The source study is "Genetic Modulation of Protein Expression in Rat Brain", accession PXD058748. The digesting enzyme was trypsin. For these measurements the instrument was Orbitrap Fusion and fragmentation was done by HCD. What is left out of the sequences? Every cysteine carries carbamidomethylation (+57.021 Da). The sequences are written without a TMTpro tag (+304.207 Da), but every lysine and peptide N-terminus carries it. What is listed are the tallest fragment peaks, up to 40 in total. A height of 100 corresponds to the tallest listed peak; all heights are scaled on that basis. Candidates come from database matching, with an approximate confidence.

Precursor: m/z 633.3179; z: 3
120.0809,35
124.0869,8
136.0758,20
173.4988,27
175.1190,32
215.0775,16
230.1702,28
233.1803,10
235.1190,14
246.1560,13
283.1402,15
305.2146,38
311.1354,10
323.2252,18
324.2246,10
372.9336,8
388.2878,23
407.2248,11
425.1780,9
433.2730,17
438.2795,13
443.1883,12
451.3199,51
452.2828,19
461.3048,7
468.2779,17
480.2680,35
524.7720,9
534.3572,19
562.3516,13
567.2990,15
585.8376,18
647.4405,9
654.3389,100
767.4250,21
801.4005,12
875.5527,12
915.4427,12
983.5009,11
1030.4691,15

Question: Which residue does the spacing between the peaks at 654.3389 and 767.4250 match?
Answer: The gap equals 113.0861 and corresponds to leucine or isoleucine (L/I), which has a residue mass of 113.0841.

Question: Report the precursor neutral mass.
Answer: 1896.932 Da, the result of (m/z minus 1.00728) times 3.

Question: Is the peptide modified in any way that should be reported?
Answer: No, nothing to report.

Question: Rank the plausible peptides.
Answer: FSDLTDNFSSPHAR
Certainty: 99%

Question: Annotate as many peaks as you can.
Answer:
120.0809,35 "Imm-F"
124.0869,8 "?"
136.0758,20 "?"
173.4988,27 "?"
175.1190,32 "y1"
215.0775,16 "?"
230.1702,28 "?"
233.1803,10 "?"
235.1190,14 "int PH"
246.1560,13 "y2"
283.1402,15 "?"
305.2146,38 "intact tag"
311.1354,10 "?"
323.2252,18 "?"
324.2246,10 "?"
372.9336,8 "?"
388.2878,23 "?"
407.2248,11 "?"
425.1780,9 "?"
433.2730,17 "?"
438.2795,13 "?"
443.1883,12 "?"
451.3199,51 "?"
452.2828,19 "b1"
461.3048,7 "?"
468.2779,17 "?"
480.2680,35 "y4"
524.7720,9 "?"
534.3572,19 "?"
562.3516,13 "?"
567.2990,15 "y5"
585.8376,18 "?"
647.4405,9 "?"
654.3389,100 "b3"
767.4250,21 "b4"
801.4005,12 "y7"
875.5527,12 "?"
915.4427,12 "y8"
983.5009,11 "b6"
1030.4691,15 "y9"

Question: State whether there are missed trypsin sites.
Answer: None were missed.

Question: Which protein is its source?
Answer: Double-stranded RNA-specific editase 1 (Adarb1, P51400), residues 335 to 348.